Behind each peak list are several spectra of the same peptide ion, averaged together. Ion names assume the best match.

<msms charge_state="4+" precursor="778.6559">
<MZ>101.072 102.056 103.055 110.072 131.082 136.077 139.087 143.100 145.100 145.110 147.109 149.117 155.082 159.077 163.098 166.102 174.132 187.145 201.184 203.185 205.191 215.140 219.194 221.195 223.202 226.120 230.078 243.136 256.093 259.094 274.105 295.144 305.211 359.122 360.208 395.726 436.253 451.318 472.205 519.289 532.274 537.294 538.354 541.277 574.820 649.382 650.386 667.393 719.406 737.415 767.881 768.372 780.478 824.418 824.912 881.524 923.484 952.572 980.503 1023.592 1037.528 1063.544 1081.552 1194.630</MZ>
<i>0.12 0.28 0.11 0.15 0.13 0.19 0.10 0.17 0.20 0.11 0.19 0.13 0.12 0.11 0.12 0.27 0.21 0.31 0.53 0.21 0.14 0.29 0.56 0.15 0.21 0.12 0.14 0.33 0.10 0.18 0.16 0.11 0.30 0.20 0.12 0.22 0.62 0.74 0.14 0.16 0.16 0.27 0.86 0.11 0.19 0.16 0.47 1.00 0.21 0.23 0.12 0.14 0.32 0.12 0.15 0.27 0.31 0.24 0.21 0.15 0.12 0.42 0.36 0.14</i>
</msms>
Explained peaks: 667.393 = y3, 538.354 = y2, 451.318 = y1, 436.253 = b1, 650.386 = b3, 1063.544 = b8-H2O, 1081.552 = b8, 243.136 = int IE, 780.478 = y4, 187.145 = int TL-CO, 923.484 = b6, 305.211 = tag ion, 215.140 = int TL, 102.056 = imm E, 881.524 = y5, 737.415 = b4, 980.503 = b7, 719.406 = b4-H2O, 359.122 = int EDN, 519.289 = b2-H2O, 649.382 = y3-H2O, 274.105 = int SAD, 1023.592 = y7, 472.205 = int IEDN, 230.078 = int DN, 1194.630 = b9, 131.082 = int SA-CO, 159.077 = int SA, 295.144 = int FF, 256.093 = int SAD-H2O
First choice: [iTRAQ8plex]-MTLSADGTIEDNIEFFAATIESK[iTRAQ8plex], 99%
PTMs: an iTRAQ 8-plex tag on the N-terminus and an iTRAQ 8-plex tag on K23 | Chemical formula: C123[13C]14H219N31[15N]2O46S | Theoretical neutral mass: 3110.5943 Da | Protein match: Exoribonuclease 2 (rnb, P30850) | Protein positions: 286-308

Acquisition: The sample was sourced from Escherichia coli. The fragments were produced by HCD.